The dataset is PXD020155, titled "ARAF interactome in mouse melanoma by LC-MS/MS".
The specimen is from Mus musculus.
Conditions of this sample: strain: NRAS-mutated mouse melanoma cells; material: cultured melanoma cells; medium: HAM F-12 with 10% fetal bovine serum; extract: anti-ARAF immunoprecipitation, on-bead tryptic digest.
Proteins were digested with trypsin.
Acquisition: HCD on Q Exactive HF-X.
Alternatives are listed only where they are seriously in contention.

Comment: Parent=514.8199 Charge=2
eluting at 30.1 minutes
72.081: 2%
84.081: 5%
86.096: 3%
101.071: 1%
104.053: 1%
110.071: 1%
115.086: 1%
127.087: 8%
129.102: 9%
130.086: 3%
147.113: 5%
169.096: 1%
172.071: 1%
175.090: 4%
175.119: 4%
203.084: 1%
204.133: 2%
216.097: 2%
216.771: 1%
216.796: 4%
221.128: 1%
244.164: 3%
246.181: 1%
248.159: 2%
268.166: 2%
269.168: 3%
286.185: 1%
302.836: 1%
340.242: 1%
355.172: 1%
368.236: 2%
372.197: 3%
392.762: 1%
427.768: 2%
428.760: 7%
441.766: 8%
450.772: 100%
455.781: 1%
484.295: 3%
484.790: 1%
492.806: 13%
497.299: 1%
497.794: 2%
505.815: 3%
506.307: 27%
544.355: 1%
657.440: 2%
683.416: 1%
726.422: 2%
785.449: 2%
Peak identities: {"84.081": "immonium K-17", "86.096": "immonium L/I", "101.071": "immonium Q", "175.119": "y1", "286.185": "y2-17", "355.172": "b3-17", "372.197": "b3", "427.768": "b7^2+", "505.815": "precursor-18^2+", "506.307": "precursor-17^2+", "544.355": "y4", "657.440": "y5", "726.422": "b6"}
What it could be:
  RQSLQIKR	95%
Chemical formula: C43H81N17O12; Calculated monoisotopic mass: 1027.6251 Da; Error: +0.2 ppm; Matched intensity: 21%; Backbone bonds with an ion: 4 of 7; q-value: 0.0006; Protein: Ligand dependent nuclear receptor corepressor-like (Lcorl, A0A571BEC4); Position in protein: 624-631; Neutral mass: 1027.625 Da